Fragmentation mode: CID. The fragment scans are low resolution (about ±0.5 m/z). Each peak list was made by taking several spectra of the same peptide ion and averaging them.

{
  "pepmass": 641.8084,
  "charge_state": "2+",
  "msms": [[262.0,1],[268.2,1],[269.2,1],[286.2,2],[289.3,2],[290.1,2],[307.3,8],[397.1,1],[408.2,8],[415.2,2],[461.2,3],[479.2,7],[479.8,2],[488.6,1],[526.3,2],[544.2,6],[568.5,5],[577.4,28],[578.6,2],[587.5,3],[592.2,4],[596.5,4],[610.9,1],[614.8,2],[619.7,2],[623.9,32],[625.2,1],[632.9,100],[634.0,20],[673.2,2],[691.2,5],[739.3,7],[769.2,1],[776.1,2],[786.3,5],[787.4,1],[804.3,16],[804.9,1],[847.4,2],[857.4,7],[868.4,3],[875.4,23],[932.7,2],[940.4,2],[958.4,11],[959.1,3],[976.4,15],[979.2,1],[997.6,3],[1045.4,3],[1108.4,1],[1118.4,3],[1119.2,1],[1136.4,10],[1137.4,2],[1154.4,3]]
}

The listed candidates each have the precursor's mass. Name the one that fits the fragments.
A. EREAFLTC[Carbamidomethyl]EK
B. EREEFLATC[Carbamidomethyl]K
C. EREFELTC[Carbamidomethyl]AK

Best fit: B
Number of matched b and y ions: 9 for A, 18 for B and 11 for C.

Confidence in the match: 99%
Labelled peaks: 408.2 y_3; 479.2 y_4; 592.2 y_5; 739.3 y_6; 868.4 y_7; 577.4 y_9²⁺; 415.2 b_3; 544.2 b_4; 691.2 b_5; 804.3 b_6; 875.4 b_7; 976.4 b_8; 1136.4 b_9; 290.1 y_2-NH3; 461.2 y_4-H2O; 526.3 b_4-H2O; 673.2 b_5-H2O; 786.3 b_6-H2O; 857.4 b_7-H2O; 958.4 b_8-H2O; 1118.4 b_9-H2O; 632.9 prec-H2O²⁺; 1137.4 b_9 13C